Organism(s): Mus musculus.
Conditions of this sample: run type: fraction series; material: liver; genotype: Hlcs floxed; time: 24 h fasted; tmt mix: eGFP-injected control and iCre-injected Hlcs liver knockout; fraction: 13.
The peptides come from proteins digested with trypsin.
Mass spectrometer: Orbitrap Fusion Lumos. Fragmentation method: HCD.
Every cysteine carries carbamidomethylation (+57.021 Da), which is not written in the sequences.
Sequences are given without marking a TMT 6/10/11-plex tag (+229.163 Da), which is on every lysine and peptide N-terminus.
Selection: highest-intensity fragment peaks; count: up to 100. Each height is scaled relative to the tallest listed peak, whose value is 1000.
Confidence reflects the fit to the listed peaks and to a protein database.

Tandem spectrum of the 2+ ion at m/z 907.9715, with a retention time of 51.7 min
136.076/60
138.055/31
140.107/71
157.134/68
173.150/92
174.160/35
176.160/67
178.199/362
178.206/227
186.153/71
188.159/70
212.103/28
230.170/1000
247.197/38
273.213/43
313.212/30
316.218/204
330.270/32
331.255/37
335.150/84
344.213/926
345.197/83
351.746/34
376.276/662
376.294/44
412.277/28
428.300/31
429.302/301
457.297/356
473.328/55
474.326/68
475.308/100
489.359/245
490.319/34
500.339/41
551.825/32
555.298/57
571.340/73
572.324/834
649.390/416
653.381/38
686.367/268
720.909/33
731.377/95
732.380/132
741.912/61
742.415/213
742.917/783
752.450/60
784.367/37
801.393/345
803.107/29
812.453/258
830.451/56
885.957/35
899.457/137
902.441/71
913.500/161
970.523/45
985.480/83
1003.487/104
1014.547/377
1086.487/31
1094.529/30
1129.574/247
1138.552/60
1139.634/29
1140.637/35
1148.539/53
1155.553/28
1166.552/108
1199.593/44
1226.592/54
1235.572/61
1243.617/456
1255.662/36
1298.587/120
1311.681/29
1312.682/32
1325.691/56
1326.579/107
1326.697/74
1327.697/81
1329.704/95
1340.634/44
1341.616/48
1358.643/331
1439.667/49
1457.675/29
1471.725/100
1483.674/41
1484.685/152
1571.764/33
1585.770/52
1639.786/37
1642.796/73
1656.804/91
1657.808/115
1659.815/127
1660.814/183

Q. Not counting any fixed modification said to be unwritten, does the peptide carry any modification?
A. Yes; deamidation on N3.

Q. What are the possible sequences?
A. NIN[Deamidated]NDTTYCIK (secure, 99%)

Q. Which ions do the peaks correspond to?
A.
- 136.08: immonium Y
- 230.17: whole tag
- 316.22: a1
- 344.21: b1
- 376.28: y1
- 429.30: a2
- 457.30: b2
- 489.36: y2
- 555.30: b3-NH3
- 572.32: b3
- 649.39: y3
- 686.37: b4
- 784.37: b5-NH3
- 801.39: b5
- 812.45: y4
- 899.46: prec-NH3++
- 902.44: b6
- 913.50: y5
- 985.48: b7-H2O
- 1003.49: b7
- 1014.55: y6
- 1129.57: y7
- 1138.55: a8
- 1148.54: b8-H2O
- 1166.55: b8
- 1226.59: y8-NH3
- 1243.62: y8
- 1298.59: a9
- 1326.58: b9
- 1340.63: y9-H2O
- 1341.62: y9-NH3
- 1358.64: y9
- 1439.67: b10
- 1471.73: y10

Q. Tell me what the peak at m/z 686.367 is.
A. m/z 686.367 corresponds to b4, i.e. the first 4 residues (NINN), charge 1+.